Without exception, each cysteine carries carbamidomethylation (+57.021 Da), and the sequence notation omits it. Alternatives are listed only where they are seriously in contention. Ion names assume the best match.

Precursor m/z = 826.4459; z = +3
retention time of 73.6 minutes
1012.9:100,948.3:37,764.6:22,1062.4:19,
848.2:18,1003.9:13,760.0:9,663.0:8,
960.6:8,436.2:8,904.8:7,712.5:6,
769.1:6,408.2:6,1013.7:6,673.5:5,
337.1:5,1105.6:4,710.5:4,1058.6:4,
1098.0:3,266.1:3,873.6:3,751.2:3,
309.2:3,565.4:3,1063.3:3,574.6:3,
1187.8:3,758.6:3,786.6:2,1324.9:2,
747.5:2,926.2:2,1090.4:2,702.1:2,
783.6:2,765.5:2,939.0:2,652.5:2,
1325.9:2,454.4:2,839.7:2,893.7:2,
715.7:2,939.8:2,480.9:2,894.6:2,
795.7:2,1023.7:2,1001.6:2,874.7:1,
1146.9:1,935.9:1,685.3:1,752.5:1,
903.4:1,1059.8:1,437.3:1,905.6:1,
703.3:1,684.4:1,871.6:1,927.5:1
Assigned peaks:
266.1  b3-H2O
436.2  b5-H2O
437.3  b5-H2O 13C
565.4  b6-H2O
574.6  y5
663.0  y12^2
673.5  y6
710.5  b14^2
712.5  y13^2
760.0  y14-H2O^2
764.6  y22^3
769.1  y14^2
786.6  y7
848.2  y16^2
873.6  y8
874.7  y8 13C
904.8  y17^2
948.3  y18^2
1003.9  y19-H2O^2 or y19-NH3^2
1012.9  y19^2
1058.6  y10
1059.8  y10 13C
1062.4  y20^2
1187.8  y11
1324.9  y12
1325.9  y12 13C
Interpretation: EGPAVESISALVHEGQSLVVQVTK
Posterior probability: 99%
Other possibilities: none in contention
Residues the ladder does not order: E1-G2, P3-A4, S9-A10, G15-Q16, V20-K24

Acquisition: The protein sample was treated with trypsin for digestion. Fragment masses are of low resolution, good to about 0.5 m/z.